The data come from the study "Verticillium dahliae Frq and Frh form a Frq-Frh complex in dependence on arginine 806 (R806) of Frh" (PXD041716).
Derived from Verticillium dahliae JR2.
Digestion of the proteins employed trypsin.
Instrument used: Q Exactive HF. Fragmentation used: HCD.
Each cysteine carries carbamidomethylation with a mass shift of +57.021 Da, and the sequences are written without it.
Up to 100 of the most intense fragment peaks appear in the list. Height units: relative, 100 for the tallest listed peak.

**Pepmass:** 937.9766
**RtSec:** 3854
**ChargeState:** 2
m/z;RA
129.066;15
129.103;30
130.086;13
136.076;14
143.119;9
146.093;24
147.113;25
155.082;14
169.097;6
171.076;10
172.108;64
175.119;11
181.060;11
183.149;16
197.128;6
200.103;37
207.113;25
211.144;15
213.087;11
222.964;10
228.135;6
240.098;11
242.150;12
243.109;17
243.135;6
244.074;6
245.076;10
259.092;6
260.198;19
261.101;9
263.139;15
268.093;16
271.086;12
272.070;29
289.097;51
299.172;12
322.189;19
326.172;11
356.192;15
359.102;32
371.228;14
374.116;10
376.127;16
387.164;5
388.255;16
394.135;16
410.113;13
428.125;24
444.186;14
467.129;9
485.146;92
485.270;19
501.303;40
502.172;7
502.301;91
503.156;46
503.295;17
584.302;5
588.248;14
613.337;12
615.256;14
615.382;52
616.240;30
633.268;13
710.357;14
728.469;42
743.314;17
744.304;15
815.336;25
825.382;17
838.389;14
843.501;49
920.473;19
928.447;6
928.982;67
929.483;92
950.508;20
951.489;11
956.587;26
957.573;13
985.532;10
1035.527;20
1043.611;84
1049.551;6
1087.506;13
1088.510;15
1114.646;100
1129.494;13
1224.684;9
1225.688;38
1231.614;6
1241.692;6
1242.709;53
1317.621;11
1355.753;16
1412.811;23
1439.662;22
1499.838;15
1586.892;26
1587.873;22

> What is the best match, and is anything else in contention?
QCSSGLQASIDIINQIK [90%]

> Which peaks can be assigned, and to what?
129.10 y1-18, 130.09 y1-17, 147.11 y1, 172.11 int QA-28, 200.10 int QA, 228.14 int IN, 242.15 int LQ, 243.11 int NQ, 260.20 y2, 261.10 a2, 271.09 b2-18, 272.07 b2-17, 289.10 b2, 299.17 int GLQ, 356.19 int INQ, 359.10 b3-17, 371.23 y3-17, 376.13 b3, 388.26 y3, 485.27 y4-17, 502.17 b5-18, 502.30 y4, 503.16 b5-17, 613.34 y11-17(2+), 615.26 b6-18, 615.38 y5, 616.24 b6-17, 633.27 b6, 728.47 y6, 743.31 b7-18, 744.30 b7-17, 815.34 b8-17, 843.50 y7, 928.98 prec-18(2+), 929.48 prec-17(2+), 956.59 y8, 1043.61 y9, 1114.65 y10, 1129.49 b11-18, 1224.68 y11-18, 1225.69 y11-17, 1242.71 y11, 1412.81 y13, 1499.84 y14, 1586.89 y15

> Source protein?
3-ketoacyl-CoA thiolase (BJF96_g2955, A0A2J8E927), residues 115 to 131.

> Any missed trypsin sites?
No.